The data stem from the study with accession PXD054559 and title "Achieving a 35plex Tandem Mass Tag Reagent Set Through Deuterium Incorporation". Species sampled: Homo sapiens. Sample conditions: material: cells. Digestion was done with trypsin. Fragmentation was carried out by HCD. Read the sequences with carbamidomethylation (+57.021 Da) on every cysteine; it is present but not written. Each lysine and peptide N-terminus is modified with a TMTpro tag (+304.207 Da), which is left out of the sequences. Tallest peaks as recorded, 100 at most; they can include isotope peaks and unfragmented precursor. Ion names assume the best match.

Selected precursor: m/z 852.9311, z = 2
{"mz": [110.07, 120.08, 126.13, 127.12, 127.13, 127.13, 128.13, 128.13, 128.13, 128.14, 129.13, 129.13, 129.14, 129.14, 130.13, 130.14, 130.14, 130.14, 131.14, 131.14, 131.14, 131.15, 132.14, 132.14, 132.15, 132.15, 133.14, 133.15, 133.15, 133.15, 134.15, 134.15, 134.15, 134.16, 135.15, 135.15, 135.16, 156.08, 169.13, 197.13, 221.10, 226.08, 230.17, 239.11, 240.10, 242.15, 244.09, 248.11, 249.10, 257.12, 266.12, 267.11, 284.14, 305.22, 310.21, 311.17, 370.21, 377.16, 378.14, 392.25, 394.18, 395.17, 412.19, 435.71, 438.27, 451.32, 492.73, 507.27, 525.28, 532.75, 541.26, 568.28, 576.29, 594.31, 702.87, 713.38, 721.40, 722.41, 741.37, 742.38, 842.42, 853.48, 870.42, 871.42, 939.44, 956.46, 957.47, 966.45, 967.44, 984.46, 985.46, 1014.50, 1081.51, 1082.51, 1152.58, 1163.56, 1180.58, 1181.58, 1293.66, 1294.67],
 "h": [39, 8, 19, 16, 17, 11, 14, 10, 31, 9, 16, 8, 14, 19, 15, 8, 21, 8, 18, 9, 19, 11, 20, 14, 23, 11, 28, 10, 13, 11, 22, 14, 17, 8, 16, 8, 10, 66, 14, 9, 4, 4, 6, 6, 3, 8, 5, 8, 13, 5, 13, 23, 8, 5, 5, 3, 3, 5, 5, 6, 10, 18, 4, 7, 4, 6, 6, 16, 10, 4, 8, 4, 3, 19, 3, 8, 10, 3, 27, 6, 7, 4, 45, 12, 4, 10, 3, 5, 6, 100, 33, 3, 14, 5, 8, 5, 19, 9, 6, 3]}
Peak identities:
110.07  imm(H)
120.08  imm(F)
126.13  reporter
127.12  reporter
127.13  reporter
127.13  reporter
128.13  reporter
128.13  reporter
128.13  reporter
128.14  reporter
129.13  reporter
129.13  reporter
129.14  reporter
129.14  reporter
130.13  reporter
130.14  reporter
130.14  reporter
130.14  reporter
131.14  reporter
131.14  reporter
131.14  reporter
131.15  reporter
132.14  reporter
132.14  reporter
132.15  reporter
132.15  reporter
133.14  reporter
133.15  reporter
133.15  reporter
133.15  reporter
134.15  reporter
134.15  reporter
134.15  reporter
134.16  reporter
135.15  reporter
135.15  reporter
135.16  reporter
156.08  y1
169.13  int(PV-CO)
197.13  int(PV)
226.08  int(EN-H2O)
242.15  int(LQ)
244.09  int(EN)
257.12  int(QQ)
266.12  y2-H2O
267.11  y2-NH3
284.14  y2
305.22  whole tag
310.21  int(PVL)
311.17  int(NPV)
370.21  int(LQQ)
392.25  b1
394.18  y3-H2O
395.17  y3-NH3
412.19  y3
438.27  int(PVLQ)
507.27  b2
525.28  y4
576.29  b3-H2O
594.31  b3
713.38  a4
721.40  y6
722.41  y6+i
741.37  b4
742.38  b4+i
842.42  a5
870.42  b5
871.42  b5+i
956.46  a6
957.47  a6+i
966.45  b6-H2O
967.44  b6-NH3
984.46  b6
985.46  b6+i
1081.51  b7
1082.51  b7+i
1152.58  a8
1163.56  b8-NH3
1180.58  b8
1181.58  b8+i
1293.66  b9
1294.67  b9+i
Peptide call: SDSFENPVLQQH [confident]
Formula: C68[13C]7H114N18[15N]2O25; Theoretical neutral mass: 1703.8440 Da; Error: +2.2 ppm; Backbone bonds with an ion: 11 of 11; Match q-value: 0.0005; Taxon: Homo sapiens